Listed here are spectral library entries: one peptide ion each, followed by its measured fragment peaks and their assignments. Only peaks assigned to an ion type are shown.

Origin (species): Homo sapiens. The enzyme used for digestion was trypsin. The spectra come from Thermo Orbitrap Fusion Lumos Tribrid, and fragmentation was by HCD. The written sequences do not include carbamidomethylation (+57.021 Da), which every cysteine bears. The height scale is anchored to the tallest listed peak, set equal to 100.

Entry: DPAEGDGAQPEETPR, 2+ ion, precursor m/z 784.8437
141.102 11 PA-CO internal
169.097 13 PA internal
175.119 8 y1
185.092 36 a2
213.087 42 b2
255.144 9 y2-NH3
266.114 26 b3-H2O
272.171 16 y2
284.124 48 b3
298.139 8 PAE internal
373.219 21 y3
413.166 19 b4
470.186 8 b5
502.265 13 y4
631.300 7 y5
710.357 7 y6-H2O
711.328 7 y6-NH3
713.276 8 b8
728.358 100 y6
838.410 6 y7-H2O
839.389 10 y7-NH3
856.419 24 y7
927.468 9 y8
984.472 60 y9
1099.507 18 y10
1156.523 47 y11
1285.548 14 y12
Estimated confidence: 99%

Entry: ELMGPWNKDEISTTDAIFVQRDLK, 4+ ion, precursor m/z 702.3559
120.080 35 F immonium
129.102 16 y1-H2O
130.086 11 y1-NH3
147.112 21 y1
159.091 8 W immonium
161.091 6 ST-CO internal
171.076 5 ST-H2O internal
189.087 6 ST internal
215.138 91 a2
217.081 10 TD internal
225.123 7 b2-H2O
243.133 27 b2
245.075 5 DE internal
256.144 9 PW-CO internal
260.196 36 y2
284.139 8 PW internal
288.117 12 TDA internal
318.128 6 TTD internal
341.160 8 GPW internal
356.162 22 b3-H2O
374.170 5 b3
389.168 8 TTDA internal
398.182 9 PWN internal
400.189 6 QRD internal
413.185 9 b4-H2O
453.263 8 y7 2+
455.201 9 GPWN internal
509.804 6 y8 2+
531.316 9 y4
545.325 10 y9 2+
653.362 9 y11 2+
659.383 28 y5
741.430 5 y6-NH3
747.398 21 y13 2+
758.450 43 y6
770.345 9 PWNKDE internal
855.435 7 y22 3+
888.496 13 y7-NH3
905.520 100 y7
925.971 7 y16 2+
1018.602 32 y8
1053.481 14 b9-H2O
1054.468 7 b9-NH3
1071.482 7 b9
1089.636 18 y9
1182.519 12 b10-H2O
1200.528 7 b10
1204.662 11 y10
1205.673 11 y10 13C
1305.717 10 y11
1493.786 5 y13
1494.801 6 y13 13C
Estimated confidence: 99%

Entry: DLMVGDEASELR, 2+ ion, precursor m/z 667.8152
102.055 2 E immonium
104.053 23 M immonium
131.081 80 AS-CO internal
159.076 41 AS internal
175.119 17 y1
201.088 4 EA internal
201.123 92 a2
203.121 24 MV-CO internal
229.118 67 b2
231.117 4 MV internal
271.176 3 y2-NH3
272.124 4 VGD internal
288.203 16 y2
360.159 24 b3
441.216 3 b4-H2O
487.249 3 y4-NH3
504.278 8 y4
516.243 3 b5
575.314 18 y5
704.356 32 y6
819.382 11 y7
876.404 100 y8
958.447 3 y9-NH3
975.470 42 y9
1106.509 6 y10
Estimated confidence: 99%